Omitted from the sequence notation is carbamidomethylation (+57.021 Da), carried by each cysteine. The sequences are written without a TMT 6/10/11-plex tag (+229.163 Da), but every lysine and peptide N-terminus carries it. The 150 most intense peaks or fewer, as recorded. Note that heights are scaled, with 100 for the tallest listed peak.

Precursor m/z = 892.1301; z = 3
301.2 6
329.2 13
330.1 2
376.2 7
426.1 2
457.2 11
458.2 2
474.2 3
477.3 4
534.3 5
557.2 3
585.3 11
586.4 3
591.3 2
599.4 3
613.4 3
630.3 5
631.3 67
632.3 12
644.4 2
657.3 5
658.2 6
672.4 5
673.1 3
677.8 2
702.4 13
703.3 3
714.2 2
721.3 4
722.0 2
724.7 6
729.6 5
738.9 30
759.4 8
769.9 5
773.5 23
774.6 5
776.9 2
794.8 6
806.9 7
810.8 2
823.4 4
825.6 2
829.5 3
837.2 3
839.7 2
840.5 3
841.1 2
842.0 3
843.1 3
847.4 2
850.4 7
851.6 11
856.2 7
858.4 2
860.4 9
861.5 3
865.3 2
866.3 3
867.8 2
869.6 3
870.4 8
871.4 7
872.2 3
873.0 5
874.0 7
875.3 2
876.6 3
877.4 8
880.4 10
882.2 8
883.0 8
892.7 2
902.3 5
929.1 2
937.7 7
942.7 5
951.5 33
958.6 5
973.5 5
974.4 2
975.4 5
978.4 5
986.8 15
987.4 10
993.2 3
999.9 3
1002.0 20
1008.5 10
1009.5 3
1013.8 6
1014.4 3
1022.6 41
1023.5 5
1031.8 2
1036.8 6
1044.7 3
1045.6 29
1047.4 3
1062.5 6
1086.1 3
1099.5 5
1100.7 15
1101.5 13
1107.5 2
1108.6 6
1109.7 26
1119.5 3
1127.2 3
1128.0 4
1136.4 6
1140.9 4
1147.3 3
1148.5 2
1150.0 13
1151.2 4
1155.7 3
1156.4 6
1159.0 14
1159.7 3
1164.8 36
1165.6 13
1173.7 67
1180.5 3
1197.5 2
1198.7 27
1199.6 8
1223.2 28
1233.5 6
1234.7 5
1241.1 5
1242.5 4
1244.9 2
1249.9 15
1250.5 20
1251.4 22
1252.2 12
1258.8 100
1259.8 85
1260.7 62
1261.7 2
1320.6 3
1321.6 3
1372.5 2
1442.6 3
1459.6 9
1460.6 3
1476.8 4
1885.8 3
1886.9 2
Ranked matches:
  VQQSSESSGNSRPQAEAAPGTK (99%)
Modifications: only the fixed ones
Molecular formula: C104[13C]8H186N32[15N]2O41
Mass error: -1.5 ppm
Share of listed intensity explained: 45%
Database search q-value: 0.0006
Protein: Zinc finger CCCH domain-containing protein 11A (Zc3h11a, Q6NZF1)
Residues: 461-482
Organism: Mus musculus
Neutral mass: 2673.368 Da
Stretches of unproven order: E6-S7, A15-E16
Peaks accounted for: 301.2 -> a(1), 329.2 -> b(1), 376.2 -> y(1), 457.2 -> b(2), 458.2 -> b(2) isotope, 477.3 -> y(2), 534.3 -> y(3), 585.3 -> b(3), 586.4 -> b(3) isotope, 613.4 -> y(4)-H2O, 631.3 -> y(4), 632.3 -> y(4) isotope, 672.4 -> b(4), 677.8 -> y(11)^2+, 702.4 -> y(5), 703.3 -> y(5) isotope, 738.9 -> b(12)^2+, 759.4 -> b(5), 773.5 -> y(6), 774.6 -> y(6) isotope, 806.9 -> y(14)^2+, 850.4 -> y(15)^2+, 851.6 -> b(14)^2+, 860.4 -> a(6), 870.4 -> b(6)-H2O, 951.5 -> b(16)^2+, 973.5 -> y(8), 974.4 -> y(8) isotope, 975.4 -> b(7), 986.8 -> b(17)^2+, 1002.0 -> y(18)^2+, 1022.6 -> b(18)^2+, 1045.6 -> y(19)^2+, 1062.5 -> b(8), 1099.5 -> b(20)^2+, 1100.7 -> y(20)-H2O^2+, 1101.5 -> y(9), 1109.7 -> y(20)^2+, 1119.5 -> b(9), 1150.0 -> b(21)^2+, 1173.7 -> y(21)^2+, 1198.7 -> y(10), 1199.6 -> y(10) isotope, 1233.5 -> b(10), 1320.6 -> b(11), 1459.6 -> b(12)-NH3, 1460.6 -> b(12)-NH3 isotope, 1476.8 -> b(12)

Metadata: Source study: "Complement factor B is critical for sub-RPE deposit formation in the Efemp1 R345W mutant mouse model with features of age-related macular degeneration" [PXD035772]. The sample is from Mus musculus. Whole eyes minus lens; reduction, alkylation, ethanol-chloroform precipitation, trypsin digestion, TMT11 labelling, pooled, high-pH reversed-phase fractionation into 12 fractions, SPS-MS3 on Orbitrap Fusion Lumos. Peptides were generated by digestion with trypsin. Run on Orbitrap Fusion Lumos, fragmented with CID. Fragment tolerance: 0.5 m/z.